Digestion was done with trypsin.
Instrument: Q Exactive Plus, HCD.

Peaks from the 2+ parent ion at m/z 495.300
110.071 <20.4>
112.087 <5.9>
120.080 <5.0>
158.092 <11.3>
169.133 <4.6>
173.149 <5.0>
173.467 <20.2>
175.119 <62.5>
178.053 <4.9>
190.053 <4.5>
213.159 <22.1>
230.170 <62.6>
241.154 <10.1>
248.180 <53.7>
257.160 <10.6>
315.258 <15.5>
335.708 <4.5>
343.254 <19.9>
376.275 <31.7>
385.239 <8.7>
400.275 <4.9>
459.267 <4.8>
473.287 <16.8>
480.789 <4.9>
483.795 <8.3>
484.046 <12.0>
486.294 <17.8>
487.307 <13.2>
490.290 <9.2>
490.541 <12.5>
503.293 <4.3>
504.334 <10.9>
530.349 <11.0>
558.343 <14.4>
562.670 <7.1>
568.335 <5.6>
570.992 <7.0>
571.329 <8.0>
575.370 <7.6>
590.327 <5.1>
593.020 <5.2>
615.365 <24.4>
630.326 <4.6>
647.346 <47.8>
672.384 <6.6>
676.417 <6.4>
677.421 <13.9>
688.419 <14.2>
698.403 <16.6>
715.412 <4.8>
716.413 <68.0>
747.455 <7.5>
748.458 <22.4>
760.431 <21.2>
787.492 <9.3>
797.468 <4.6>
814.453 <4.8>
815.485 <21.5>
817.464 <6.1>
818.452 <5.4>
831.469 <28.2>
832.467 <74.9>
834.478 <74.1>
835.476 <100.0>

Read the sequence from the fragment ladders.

Precursor record: m/z 495.300 | charge 2+ | neutral mass 988.585 Da.

The y series is read from the C-terminus and starts from water plus a proton (19.018):
y1 175.119: +156.101 = R
y? 503.293: +328.174 = an unresolved gap
y? 590.327: +87.034 = S
y? 647.346: +57.019 = G
From the final y ion to the full peptide (MH+): 342.25 = L/I with the terminal +229.16

b series, read from the N-terminus, beginning at a proton (1.007):
b1 343.254: +342.247 = L/I with the terminal +229.16
b2 400.275: +57.021 = G
b3 487.307: +87.032 = S
b4 558.343: +71.036 = A
b5 615.365: +57.022 = G
b6 716.413: +101.048 = T
b7 815.485: +99.072 = V
Final b -> MH+ less water: 156.10 = R

With a calculated mass of 988.587 Da, (tmt)-IGSAGTVR is the matched peptide. The masses do not tell L from I, so that choice is not read from the ladders.

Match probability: 99%
Labelled peaks:
112.087	imm R-NH3
158.092	y1-NH3
175.119	y1
230.170	cleaved tag
257.160	y2-NH3
315.258	a1
343.254	b1
400.275	b2
486.294	precursor-H2O²⁺
487.307	b3
503.293	y5
530.349	a4
558.343	b4
590.327	y6
615.365	b5
630.326	y7-NH3
647.346	y7
688.419	a6
698.403	b6-H2O
716.413	b6
797.468	b7-H2O
815.485	b7